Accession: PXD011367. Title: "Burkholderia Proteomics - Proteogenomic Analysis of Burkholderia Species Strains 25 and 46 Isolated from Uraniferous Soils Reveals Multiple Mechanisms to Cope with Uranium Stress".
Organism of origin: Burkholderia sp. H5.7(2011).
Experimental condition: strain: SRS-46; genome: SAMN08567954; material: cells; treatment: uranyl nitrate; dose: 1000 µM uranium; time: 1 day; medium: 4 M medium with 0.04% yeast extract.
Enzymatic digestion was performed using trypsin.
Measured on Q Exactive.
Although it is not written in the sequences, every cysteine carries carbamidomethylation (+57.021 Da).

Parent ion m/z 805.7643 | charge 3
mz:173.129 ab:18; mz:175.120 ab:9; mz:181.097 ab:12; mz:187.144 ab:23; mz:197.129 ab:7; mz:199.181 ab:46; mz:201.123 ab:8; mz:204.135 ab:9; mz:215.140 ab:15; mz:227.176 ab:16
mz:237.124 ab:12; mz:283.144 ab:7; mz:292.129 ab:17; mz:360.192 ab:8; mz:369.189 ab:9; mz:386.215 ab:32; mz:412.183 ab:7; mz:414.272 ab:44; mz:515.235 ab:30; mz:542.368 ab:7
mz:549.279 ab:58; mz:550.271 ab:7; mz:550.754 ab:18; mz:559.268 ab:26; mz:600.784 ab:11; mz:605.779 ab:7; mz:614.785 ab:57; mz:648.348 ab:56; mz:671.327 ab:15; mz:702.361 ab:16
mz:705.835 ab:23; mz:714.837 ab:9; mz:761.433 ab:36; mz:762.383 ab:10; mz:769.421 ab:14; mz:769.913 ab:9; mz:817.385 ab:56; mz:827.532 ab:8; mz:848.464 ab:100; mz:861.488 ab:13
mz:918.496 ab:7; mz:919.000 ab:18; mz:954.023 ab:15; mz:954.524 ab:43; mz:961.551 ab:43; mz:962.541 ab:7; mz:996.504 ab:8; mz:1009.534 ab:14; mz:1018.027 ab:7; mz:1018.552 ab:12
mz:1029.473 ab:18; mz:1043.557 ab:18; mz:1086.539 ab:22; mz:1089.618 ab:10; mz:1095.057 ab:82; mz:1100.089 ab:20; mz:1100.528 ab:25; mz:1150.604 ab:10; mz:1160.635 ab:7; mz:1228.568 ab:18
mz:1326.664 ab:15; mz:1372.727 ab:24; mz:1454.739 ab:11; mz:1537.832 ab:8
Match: LLPGYRIDDPDAQLSLVYPNR (99%)
Elemental formula: C109H171N29O33 | Monoisotopic mass: 2414.2594 Da | Precursor error: +4.8 ppm | Share of listed intensity explained: 49% | Precursor neutral mass: 2414.271 Da | Stretches of unproven order: P3-G4, Y5-D9, P10-D11, P19-N20
Interpreted peaks: 848.46 = y(7) | 1095.06 = y(19)²⁺ | 549.28 = y(4) | 648.35 = y(5) | 199.18 = a(2) | 961.55 = y(8) | 761.43 = y(6) | 386.22 = y(3) | 1372.73 = y(12) | 1086.54 = y(19)-NH3²⁺ | 1043.56 = b(9) | 173.13 = internal LS-CO | 702.36 = internal PGYRID | 227.18 = b(2) | 1326.66 = b(12) | 1454.74 = b(13) | 1089.62 = y(9) | 175.12 = y(1) | 369.19 = y(3)-NH3 | 360.19 = internal VYP | 201.12 = internal LS | 412.18 = internal PDAQ | 1160.64 = y(10) | 1018.03 = y(17)²⁺